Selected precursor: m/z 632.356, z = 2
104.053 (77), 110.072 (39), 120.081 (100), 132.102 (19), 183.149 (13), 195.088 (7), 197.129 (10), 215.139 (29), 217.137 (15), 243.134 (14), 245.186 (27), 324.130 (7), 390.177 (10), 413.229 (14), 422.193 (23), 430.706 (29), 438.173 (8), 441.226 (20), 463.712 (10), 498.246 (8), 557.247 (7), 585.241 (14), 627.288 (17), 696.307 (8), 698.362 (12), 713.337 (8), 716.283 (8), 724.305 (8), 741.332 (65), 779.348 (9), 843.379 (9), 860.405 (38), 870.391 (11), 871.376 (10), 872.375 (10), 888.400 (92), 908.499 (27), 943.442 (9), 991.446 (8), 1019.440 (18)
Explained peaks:
698.362,y5
908.499,y7
243.134,b2
215.139,a2
120.081,F immonium
Leading candidate: EIIPIYNFVR - 90%
Formula: C61H94N14O15; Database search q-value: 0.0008; Precursor neutral mass: 1262.697 Da

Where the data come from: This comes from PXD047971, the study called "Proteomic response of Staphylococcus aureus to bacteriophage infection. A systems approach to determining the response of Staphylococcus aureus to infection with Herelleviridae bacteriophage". The sample derives from Staphylococcus aureus. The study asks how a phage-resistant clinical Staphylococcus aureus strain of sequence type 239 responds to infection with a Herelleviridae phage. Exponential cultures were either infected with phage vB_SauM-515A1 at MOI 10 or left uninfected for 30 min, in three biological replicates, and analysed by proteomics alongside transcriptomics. Recorded for this sample: strain: SA191REV (sequence type 239); material: cells; medium: LB. The proteins underwent trypsin digestion. Acquisition instrument: Q Exactive HF.